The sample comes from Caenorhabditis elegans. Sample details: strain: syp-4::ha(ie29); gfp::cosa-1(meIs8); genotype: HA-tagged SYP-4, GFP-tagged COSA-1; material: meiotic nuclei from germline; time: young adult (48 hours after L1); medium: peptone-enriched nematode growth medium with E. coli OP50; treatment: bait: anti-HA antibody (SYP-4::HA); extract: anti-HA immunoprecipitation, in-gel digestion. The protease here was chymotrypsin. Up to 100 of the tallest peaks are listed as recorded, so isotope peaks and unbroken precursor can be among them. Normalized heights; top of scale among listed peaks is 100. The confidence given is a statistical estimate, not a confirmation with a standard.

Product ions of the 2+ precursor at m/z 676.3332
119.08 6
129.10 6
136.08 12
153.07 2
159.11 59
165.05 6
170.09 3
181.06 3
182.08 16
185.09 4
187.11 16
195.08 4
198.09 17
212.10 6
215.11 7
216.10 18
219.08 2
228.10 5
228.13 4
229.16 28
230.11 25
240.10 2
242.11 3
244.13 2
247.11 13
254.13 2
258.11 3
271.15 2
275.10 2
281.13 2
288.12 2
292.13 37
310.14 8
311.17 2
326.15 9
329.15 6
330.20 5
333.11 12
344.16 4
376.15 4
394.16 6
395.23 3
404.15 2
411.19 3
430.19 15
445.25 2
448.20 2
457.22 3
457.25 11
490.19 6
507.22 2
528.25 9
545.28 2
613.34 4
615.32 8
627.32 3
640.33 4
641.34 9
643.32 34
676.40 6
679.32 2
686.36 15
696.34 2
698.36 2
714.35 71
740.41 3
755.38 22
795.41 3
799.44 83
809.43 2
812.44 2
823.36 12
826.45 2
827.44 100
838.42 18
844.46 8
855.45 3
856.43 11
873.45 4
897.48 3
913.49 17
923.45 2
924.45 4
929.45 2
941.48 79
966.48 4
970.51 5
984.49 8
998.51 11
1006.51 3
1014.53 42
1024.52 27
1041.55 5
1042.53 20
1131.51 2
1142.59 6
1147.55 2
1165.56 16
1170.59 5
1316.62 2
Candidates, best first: {"SVGGRGEAINTQY": "99%"}
Molecular formula: C56H90N18O21
Mass error: -0.7 ppm
Share of listed intensity explained: 70%
Bonds covered: 9 of 12
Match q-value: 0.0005
Protein match: SAM50-like protein gop-3 (gop-3, P46576)
Species: Caenorhabditis elegans
Measured neutral mass: 1350.652 Da
Specificity: one end was not made by the enzyme
Peak annotations:
- imm(Y), 136.08
- a2, 159.11
- y1, 182.08
- b2, 187.11
- int NT-H2O, 198.09
- int TQ-H2O, 212.10
- int NT, 216.10
- int IN, 228.13
- int TQ, 230.11
- int GEA-H2O, 240.10
- b3, 244.13
- int GEA, 258.11
- int GGR, 271.15
- y2-H2O, 292.13
- y2, 310.14
- int NTQ-H2O, 326.15
- int NTQ, 344.16
- y3-NH3, 394.16
- y3, 411.19
- b5, 457.25
- y4-H2O, 507.22
- a7, 615.32
- b7, 643.32
- a8, 686.36
- b8-H2O, 696.34
- b8, 714.35
- a9, 799.44
- b9-H2O, 809.43
- b9, 827.44
- a10, 913.49
- b10-NH3, 924.45
- b10, 941.48
- a11, 1014.53
- b11-H2O, 1024.52
- b11, 1042.53
- a12, 1142.59
- y11-H2O, 1147.55
- y11, 1165.56
- b12, 1170.59